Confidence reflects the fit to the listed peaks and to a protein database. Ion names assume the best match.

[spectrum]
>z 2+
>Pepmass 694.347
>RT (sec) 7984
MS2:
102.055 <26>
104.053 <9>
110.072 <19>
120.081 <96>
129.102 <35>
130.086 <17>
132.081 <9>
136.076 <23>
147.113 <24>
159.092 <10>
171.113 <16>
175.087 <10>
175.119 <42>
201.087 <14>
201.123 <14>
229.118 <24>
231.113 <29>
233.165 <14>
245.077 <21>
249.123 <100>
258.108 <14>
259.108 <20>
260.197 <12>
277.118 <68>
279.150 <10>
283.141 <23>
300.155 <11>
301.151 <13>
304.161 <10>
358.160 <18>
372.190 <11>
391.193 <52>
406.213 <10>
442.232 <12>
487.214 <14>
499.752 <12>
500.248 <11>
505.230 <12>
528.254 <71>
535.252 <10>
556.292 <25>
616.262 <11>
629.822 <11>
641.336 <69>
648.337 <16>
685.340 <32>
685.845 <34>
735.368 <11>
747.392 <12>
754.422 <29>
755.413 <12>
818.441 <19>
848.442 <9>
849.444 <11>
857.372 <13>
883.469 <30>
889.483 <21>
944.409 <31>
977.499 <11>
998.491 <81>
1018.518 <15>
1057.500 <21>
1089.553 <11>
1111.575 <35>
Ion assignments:
175.119  y1 +R
304.161  y2 +E
391.193  y3 +S
528.254  y4 +H
641.336  y5 +L
754.422  y6 +L
883.469  y7 +E
442.232  y7 2+
998.491  y8 +D
499.752  y8 2+
1111.575  y9 +I
556.292  y9 2+
629.822  y10 2+ +F
277.118  b2 +EF
505.230  b4 +ID
259.108  b2-H2O
372.190  b3-H2O
616.262  b5-H2O
102.055  a1
249.123  a2
685.340  p-H2O 2+
201.123  ID-CO internal
229.118  ID internal
245.077  DE internal
358.160  IDE internal
110.072  imm(H)
120.081  imm(F)
685.845  p-H2O 2+ 13C
ID: EFIDELLHSER [99%]
Elemental formula: C61H94N16O21 | Calculated mass: 1386.6779 Da | Intensity explained: 64% | Bond coverage: 10 of 10 | Protein's organism: Homo sapiens | Precursor neutral mass: 1386.679 Da

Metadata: Sample from Homo sapiens. Method development for a DNA pull-down combined with on-bead digestion and dimethyl labeling or label-free LC-MS/MS quantification to identify transcription factors binding specific DNA motifs. Pull-down conditions (digestion, detergent, extract and DNA amounts) are optimised with an SP1 motif, then applied to GATA1, RUNX1 and SP1 motifs in K562 cells, primary foreskin fibroblasts and PBMCs, alongside deep nuclear proteomes of K562 and PBMCs. Recorded for this sample: material: peripheral blood mononuclear cell nuclear extract; treatment: none (nuclear proteome); extract: nuclear extract, FASP digest; method: label-free, SAX fractionation; fraction: SAX pH 3. Fragmentation used: HCD.